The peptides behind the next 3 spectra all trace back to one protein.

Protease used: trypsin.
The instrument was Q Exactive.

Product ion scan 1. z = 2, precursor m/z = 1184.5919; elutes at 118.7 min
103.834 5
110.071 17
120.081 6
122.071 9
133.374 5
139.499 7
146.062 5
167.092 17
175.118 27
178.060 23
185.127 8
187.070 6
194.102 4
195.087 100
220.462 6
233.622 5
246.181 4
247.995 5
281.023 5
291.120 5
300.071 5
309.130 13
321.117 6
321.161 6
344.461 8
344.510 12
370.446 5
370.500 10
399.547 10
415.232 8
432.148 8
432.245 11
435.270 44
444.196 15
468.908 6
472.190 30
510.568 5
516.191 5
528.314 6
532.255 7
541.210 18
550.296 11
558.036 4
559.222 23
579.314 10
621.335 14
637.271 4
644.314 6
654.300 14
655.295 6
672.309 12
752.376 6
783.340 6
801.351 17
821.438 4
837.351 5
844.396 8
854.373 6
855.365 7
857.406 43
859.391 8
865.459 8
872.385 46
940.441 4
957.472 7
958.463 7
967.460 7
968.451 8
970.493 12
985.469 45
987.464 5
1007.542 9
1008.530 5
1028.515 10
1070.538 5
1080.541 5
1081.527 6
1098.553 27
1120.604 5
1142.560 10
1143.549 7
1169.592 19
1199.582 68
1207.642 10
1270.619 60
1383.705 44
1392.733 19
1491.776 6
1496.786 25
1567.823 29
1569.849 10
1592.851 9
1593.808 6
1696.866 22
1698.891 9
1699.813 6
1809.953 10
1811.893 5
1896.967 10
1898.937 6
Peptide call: GHNYSLEALLAGNYLMADLFR
Reliability: 99%
Lower-ranked matches: none close
Ions assigned: 110.07 immonium H, 120.08 immonium F, 167.09 a2, 175.12 y1, 187.07 int. AD, 195.09 b2, 291.12 b3-H2O, 309.13 b3, 435.27 y3, 444.20 a4, 472.19 b4, 541.21 b5-H2O, 550.30 y4, 559.22 b5, 621.34 y5, 644.31 a6, 654.30 b6-H2O, 672.31 b6, 752.38 y6, 783.34 b7-H2O, 801.35 b7, 844.40 a8, 854.37 b8-H2O, 855.37 b8-NH3, 865.46 y7, 872.39 b8, 957.47 a9, 967.46 b18^2, 968.45 b9-NH3, 985.47 b9, 1028.52 y8, 1080.54 b10-H2O, 1081.53 b10-NH3, 1098.55 b10, 1142.56 y9, 1169.59 b11, 1199.58 y10, 1270.62 y11, 1383.71 y12, 1496.79 y13, 1567.82 y14, 1696.87 y15, 1809.95 y16, 1896.97 y17
Another precursor seems to contribute: LAEGEEFTVGQSISVELFADVK (2+, m/z 1184.60): 185.13 b2, 246.18 y2, 432.25 y4, 579.31 y5, 821.44 y7, 1007.54 y9, 1392.73 y13, 1592.85 y15

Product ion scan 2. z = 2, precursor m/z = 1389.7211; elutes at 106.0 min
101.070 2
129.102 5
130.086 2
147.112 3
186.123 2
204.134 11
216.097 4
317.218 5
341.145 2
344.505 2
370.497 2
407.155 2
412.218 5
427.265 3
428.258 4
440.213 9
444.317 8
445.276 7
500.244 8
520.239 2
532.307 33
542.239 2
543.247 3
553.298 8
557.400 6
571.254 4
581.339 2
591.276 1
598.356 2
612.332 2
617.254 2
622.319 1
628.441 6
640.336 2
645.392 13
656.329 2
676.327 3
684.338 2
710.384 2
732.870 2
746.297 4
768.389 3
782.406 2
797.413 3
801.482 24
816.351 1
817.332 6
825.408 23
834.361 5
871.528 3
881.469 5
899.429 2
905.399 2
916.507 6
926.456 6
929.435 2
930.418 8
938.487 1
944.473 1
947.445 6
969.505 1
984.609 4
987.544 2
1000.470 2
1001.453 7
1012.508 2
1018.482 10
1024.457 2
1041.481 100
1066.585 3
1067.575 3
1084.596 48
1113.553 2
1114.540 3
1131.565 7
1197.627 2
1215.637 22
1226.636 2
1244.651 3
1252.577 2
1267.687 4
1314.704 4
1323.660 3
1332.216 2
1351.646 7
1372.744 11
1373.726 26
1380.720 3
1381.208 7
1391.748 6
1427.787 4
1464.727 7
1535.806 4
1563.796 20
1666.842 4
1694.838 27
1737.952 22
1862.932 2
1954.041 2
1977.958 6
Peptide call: DEVRPIDTDPNVLVMPADGVISQLGK
Reliability: 99%
Lower-ranked matches: none close
Ions assigned: 101.07 immonium Q, 129.10 y1-H2O, 130.09 y1-NH3, 147.11 y1, 186.12 y2-H2O, 204.13 y2, 216.10 int. SQ, 317.22 y3, 341.15 int. PADG, 427.27 y4-H2O, 440.21 int. PADGV, 445.28 y4, 500.24 b4, 532.31 y5, 553.30 int. PADGVI, 645.39 y6, 710.38 b6, 732.87 b13^2, 782.41 b14^2, 797.41 a7, 801.48 y8, 825.41 b7, 916.51 y9, 926.46 b8, 987.54 y10, 1024.46 b9-NH3, 1041.48 b9, 1066.59 y11-H2O, 1067.58 y11-NH3, 1084.60 y11, 1197.63 y12-H2O, 1215.64 y12, 1252.58 b11, 1267.69 y24^2, 1314.70 y13, 1332.22 y25^2, 1351.65 b12, 1380.72 p-H2O^2, 1381.21 p-NH3^2, 1427.79 y14, 1464.73 b13, 1535.81 a14, 1563.80 b14, 1666.84 a15, 1694.84 b15, 1737.95 y17, 1862.93 b17, 1954.04 y19, 1977.96 b18

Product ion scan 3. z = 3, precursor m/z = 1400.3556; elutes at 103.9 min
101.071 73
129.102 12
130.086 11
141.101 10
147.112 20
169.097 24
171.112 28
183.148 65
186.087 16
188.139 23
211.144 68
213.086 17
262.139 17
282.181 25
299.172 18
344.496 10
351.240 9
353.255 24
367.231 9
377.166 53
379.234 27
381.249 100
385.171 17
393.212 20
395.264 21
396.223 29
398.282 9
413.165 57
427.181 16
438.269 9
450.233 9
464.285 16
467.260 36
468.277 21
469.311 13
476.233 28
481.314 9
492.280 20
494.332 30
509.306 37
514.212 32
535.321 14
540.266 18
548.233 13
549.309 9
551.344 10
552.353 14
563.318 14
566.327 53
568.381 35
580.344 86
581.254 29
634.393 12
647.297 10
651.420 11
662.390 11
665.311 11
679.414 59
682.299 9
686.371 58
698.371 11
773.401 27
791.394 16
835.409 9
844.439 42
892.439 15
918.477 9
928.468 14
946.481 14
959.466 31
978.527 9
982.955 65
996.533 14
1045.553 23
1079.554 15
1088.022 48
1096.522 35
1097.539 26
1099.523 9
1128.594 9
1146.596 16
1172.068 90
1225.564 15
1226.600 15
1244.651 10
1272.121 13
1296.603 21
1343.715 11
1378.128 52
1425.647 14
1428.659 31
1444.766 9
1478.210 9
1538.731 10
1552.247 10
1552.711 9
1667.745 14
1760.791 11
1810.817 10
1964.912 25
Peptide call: IGQPLAVSTETFVTPDAEPAPLPAEEIEAEHDASPLVDDK
Reliability: 99%
Lower-ranked matches: none close
Ions assigned: 101.07 immonium Q, 129.10 y1-H2O, 130.09 y1-NH3, 141.10 int. PA-CO, 147.11 y1, 169.10 int. PA, 171.11 b2, 183.15 int. PL-CO, 186.09 int. GQ, 211.14 int. PL, 213.09 int. PD, 262.14 y2, 282.18 int. PLA, 299.17 b3, 377.17 y3, 379.23 int. PAPL, 381.25 int. PLAV, 385.17 int. TPDA, 396.22 b4, 413.17 int. PDAE, 427.18 int. PAEE, 468.28 int. PLAVS, 476.23 y4, 481.31 a5, 492.28 b5-NH3, 509.31 b5, 540.27 int. PAEEI, 552.35 a6, 563.32 b6-NH3, 580.34 b6, 581.25 int. PDAEPA, 651.42 a7, 662.39 b7-NH3, 679.41 b7, 686.37 y6, 773.40 y7, 844.44 y8, 959.47 y9, 978.53 b10-H2O, 982.96 y18^2, 996.53 b10, 1088.02 y20^2, 1096.52 y10, 1172.07 y22^2, 1225.56 y11, 1244.65 b12, 1296.60 y12, 1343.72 b13, 1425.65 y13, 1428.66 y27^2, 1444.77 b14, 1478.21 y28^2, 1538.73 y14, 1964.91 y18

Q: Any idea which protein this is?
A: Phosphatidylserine decarboxylase proenzyme (psd, P0A8K3, Escherichia coli).

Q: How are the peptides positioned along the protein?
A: DEVRPIDTDPNVLVMPADGVISQLGK (73-98), GHNYSLEALLAGNYLMADLFR (109-129), IGQPLAVSTETFVTPDAEPAPLPAEEIEAEHDASPLVDDK (279-318).

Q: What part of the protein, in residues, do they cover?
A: 27% of the sequence (87 out of 322 residues).